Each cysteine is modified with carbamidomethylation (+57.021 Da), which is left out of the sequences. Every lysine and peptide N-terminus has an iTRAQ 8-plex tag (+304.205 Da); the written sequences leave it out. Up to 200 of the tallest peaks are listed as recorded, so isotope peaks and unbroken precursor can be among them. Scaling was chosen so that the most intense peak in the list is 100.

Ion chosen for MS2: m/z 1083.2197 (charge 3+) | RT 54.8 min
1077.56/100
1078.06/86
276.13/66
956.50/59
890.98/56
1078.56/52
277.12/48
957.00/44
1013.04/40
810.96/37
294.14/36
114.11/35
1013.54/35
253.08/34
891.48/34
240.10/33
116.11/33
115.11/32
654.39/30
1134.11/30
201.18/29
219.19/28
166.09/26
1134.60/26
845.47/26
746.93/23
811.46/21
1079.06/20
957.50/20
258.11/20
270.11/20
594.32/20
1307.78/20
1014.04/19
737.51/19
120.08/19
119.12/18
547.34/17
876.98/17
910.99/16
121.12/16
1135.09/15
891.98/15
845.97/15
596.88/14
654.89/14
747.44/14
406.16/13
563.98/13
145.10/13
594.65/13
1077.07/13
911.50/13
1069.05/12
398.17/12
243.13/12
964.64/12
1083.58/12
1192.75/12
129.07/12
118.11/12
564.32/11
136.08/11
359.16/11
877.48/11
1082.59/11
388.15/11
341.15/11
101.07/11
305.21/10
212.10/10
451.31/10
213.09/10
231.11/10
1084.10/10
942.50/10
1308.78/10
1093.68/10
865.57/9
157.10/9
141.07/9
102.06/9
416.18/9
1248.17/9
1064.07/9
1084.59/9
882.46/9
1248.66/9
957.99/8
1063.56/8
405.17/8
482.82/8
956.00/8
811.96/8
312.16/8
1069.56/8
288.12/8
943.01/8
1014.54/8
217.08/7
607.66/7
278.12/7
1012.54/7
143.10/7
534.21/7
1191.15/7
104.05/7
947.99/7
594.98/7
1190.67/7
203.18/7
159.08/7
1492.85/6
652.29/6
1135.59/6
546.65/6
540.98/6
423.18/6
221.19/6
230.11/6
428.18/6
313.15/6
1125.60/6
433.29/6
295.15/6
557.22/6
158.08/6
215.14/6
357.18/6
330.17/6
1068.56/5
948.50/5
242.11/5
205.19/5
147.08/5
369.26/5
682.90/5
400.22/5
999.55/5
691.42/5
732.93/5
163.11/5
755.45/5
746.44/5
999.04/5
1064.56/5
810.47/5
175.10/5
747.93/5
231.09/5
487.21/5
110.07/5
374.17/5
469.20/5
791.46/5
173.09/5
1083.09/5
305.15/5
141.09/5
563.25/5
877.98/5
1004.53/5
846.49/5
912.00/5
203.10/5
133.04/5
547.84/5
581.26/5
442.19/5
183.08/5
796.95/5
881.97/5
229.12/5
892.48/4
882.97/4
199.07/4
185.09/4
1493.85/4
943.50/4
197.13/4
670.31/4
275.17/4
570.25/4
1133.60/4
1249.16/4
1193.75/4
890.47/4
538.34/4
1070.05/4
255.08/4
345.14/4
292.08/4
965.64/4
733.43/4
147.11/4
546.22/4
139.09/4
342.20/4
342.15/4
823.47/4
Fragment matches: 101.07: imm(Q) | 102.06: imm(E) | 104.05: imm(M) | 114.11: reporter | 115.11: reporter | 116.11: reporter | 118.11: reporter | 119.12: reporter | 121.12: reporter | 129.07: int. AG | 133.04: imm(C(cam)) | 141.07: int. GT-H2O | 159.08: int. GT | 166.09: y1 | 173.09: int. TA | 199.07: int. DT-H2O | 212.10: int. TAG-H2O | 215.14: int. LE-CO | 217.08: int. DT | 229.12: int. VE | 230.11: int. TAG | 240.10: int. EQ-H2O | 243.13: int. LE | 258.11: int. EQ | 270.11: int. DTA-H2O | 276.13: y2-H2O | 277.12: y2-NH3 | 278.12: y2-NH3 isotope | 288.12: int. DTA | 292.08: int. CM | 294.14: y2 | 295.15: y2 isotope | 312.16: int. LDT-H2O | 330.17: int. LDT | 341.15: int. TEQ-H2O | 342.15: int. TEQ-H2O isotope | 342.20: int. ILD | 345.14: int. DTAG | 357.18: int. QVE | 359.16: int. TEQ | 369.26: b1++ | 374.17: int. MLE | 406.16: y3-NH3 | 416.18: int. GTEQ | 423.18: y3 | 433.29: b2++ | 482.82: b3++ | 534.21: int. CMLE | 538.34: b4-H2O++ | 547.34: b4++ | 547.84: b4++ isotope | 563.25: y5-H2O | 581.26: y5 | 596.88: b5++ | 652.29: y6 | 654.39: b6++ | 654.89: b6++ isotope | 682.90: b7++ | 737.51: b1 | 746.93: b8++ | 747.44: b8++ isotope | 747.93: b8++ 2nd isotope | 810.96: b9++ | 811.46: b9++ isotope | 811.96: b9++ 2nd isotope | 865.57: b2 | 881.97: b10-H2O++ | 882.46: b10-NH3++ | 882.97: b10-NH3++ isotope | 890.98: b10++ | 891.48: b10++ isotope | 891.98: b10++ 2nd isotope | 892.48: b10++ 3rd isotope | 947.99: b11-NH3++ | 956.50: b11++ | 957.00: b11++ isotope | 957.50: b11++ 2nd isotope | 957.99: b11++ 3rd isotope | 964.64: b3 | 965.64: b3 isotope | 1004.53: b12-NH3++ | 1013.04: b12++ | 1013.54: b12++ isotope | 1014.04: b12++ 2nd isotope | 1014.54: b12++ 3rd isotope | 1068.56: b13-H2O++ | 1069.05: b13-NH3++ | 1069.56: b13-NH3++ isotope | 1077.56: b13++ | 1078.06: b13++ isotope | 1078.56: b13++ 2nd isotope | 1079.06: b13++ 3rd isotope | 1093.68: b4 | 1134.11: b14++ | 1134.60: b14++ isotope | 1192.75: b5 | 1193.75: b5 isotope | 1248.17: b16++ | 1248.66: b16++ isotope | 1249.16: b16++ 2nd isotope | 1307.78: b6 | 1308.78: b6 isotope | 1492.85: b8 | 1493.85: b8 isotope
Proposed peptides:
1. KQVEVDGQQCMLEILDTAGTEQF, almost certain
Mass error: +0.3 ppm
Intensity explained: 68%
Bonds covered: 20 of 22
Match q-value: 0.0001
Measured neutral mass: 3246.637 Da
Order not fixed by the main ion series: L15-D16, G19-T20

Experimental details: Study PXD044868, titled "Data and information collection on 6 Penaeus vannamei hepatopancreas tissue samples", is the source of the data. This one is from Penaeus vannamei. Sample details: material: hepatopancreas; treatment: white spot syndrome virus infection; time: 12 h post infection. The digestion used trypsin. Analysis was carried out on Q Exactive HF.